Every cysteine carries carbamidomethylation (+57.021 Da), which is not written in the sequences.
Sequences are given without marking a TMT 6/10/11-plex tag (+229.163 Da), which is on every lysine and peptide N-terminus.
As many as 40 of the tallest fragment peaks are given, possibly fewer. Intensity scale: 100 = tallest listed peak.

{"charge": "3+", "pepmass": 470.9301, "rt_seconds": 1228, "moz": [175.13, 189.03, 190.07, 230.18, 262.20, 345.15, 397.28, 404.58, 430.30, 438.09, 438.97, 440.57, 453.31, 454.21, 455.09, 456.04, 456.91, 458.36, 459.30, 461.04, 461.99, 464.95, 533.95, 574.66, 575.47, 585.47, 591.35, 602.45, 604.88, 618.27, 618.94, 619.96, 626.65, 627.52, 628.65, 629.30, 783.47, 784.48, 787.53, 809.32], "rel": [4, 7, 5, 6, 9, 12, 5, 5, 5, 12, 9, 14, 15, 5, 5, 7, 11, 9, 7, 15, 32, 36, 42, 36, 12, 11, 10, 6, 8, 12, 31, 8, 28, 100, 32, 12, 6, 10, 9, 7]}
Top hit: DICSSSKR (confident, 98%)
Chemical formula: C52[13C]8H105N15[15N]2O19S
Calculated mass: 1409.7702 Da
Explained intensity: 28%
Backbone bonds with an ion: 5 of 7
Taxon: Homo sapiens
Neutral mass: 1409.768 Da
Labelled peaks:
ion	m/z
y1	175.13
y7++	533.95
b1	345.15
b2	458.36
b3	618.27
b6++	440.57
b7++	618.94
y3-NH3	602.45
a2	430.30
parent-H2O+++	464.95

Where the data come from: Derived from Homo sapiens. Experimental condition: fraction: 2. Enzyme used for proteolysis: trypsin. Recorded with CID fragmentation (instrument: Orbitrap Fusion Lumos). Expect fragment mass errors of up to 0.5 m/z.